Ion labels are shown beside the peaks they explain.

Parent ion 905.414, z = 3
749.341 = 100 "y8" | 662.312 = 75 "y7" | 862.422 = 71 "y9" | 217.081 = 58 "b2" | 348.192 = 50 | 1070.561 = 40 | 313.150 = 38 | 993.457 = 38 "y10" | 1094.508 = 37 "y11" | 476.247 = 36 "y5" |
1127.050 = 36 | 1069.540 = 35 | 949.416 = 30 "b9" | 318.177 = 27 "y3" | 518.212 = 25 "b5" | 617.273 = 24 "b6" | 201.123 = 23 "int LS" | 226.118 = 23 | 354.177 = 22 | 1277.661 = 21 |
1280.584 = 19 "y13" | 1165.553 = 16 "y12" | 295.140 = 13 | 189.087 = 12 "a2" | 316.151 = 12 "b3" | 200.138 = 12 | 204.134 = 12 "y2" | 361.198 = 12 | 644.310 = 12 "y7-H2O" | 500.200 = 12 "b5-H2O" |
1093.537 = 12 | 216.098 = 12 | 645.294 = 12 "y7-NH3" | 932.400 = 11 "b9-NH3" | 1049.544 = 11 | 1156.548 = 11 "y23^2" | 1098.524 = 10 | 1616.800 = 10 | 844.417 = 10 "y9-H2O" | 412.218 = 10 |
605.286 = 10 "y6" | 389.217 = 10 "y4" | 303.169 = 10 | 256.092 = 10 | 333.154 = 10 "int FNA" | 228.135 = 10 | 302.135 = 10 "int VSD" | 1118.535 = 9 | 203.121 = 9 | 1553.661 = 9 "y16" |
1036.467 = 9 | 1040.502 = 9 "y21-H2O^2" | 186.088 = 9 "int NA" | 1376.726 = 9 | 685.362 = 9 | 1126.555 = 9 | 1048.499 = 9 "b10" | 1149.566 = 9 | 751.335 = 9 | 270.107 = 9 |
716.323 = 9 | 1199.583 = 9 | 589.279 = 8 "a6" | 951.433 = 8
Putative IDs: {"SEVSDVFNAVIDGTDATMLSGESANGK": "90%"}
Calculated monoisotopic mass: 2713.2389 Da; Explained intensity: 60%; Precursor neutral mass: 2713.220 Da

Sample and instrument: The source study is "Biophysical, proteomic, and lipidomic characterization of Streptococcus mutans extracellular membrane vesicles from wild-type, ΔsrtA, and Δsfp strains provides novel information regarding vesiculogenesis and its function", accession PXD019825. The analysed material came from Streptococcus mutans serotype C. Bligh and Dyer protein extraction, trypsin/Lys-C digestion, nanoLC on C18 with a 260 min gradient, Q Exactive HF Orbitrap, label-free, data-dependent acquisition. Experimental condition: material: cytoplasmic membrane; medium: Terleckyj defined medium; genotype: sfp deletion. The protease here was trypsin. The peptides were measured on Q Exactive HF.